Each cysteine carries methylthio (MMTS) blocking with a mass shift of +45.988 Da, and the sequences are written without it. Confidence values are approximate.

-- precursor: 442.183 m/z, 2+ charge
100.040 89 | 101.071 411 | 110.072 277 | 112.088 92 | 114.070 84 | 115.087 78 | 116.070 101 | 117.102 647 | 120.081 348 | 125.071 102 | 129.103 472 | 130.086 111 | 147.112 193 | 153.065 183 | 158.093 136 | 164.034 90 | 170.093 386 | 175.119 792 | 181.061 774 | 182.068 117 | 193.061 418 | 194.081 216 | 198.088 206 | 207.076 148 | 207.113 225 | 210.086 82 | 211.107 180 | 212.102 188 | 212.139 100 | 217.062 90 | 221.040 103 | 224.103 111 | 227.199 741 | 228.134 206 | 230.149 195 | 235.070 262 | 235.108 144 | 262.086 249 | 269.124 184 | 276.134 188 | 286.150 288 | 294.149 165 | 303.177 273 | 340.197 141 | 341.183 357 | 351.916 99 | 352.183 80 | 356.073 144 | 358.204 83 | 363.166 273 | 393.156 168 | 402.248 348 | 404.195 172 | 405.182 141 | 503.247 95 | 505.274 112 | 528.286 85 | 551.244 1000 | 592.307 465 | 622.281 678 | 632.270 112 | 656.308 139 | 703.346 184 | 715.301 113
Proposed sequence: NM[Oxidation]ACVQR, firm
Mods: oxidation on M2; Calculated mass: 882.3510 Da; Intensity explained: 30%; Backbone bonds with an ion: 5 of 6; Organism: Homo sapiens; Residues whose order the peaks leave open: N1-M2
Fragment annotation:
551.244 y(4)
175.119 y(1)
622.281 y(5)
101.071 imm. Q
402.248 y(3)
286.150 y(2)-NH3
303.177 y(2)
262.086 b(2)
198.088 b(2)-CH4SO
269.124 b(3)-CH4SO
158.093 y(1)-NH3
112.088 imm. R-NH3

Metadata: The sample analysed here came from Homo sapiens. Experimental condition: strain: HEK293T; material: whole-cell lysate; extract: none (whole-cell digest); pool: Control-PEROXO and HA-PEROXO cells combined, high pH fractionated. Enzyme used for proteolysis: trypsin. MS used: Q Exactive HF-X.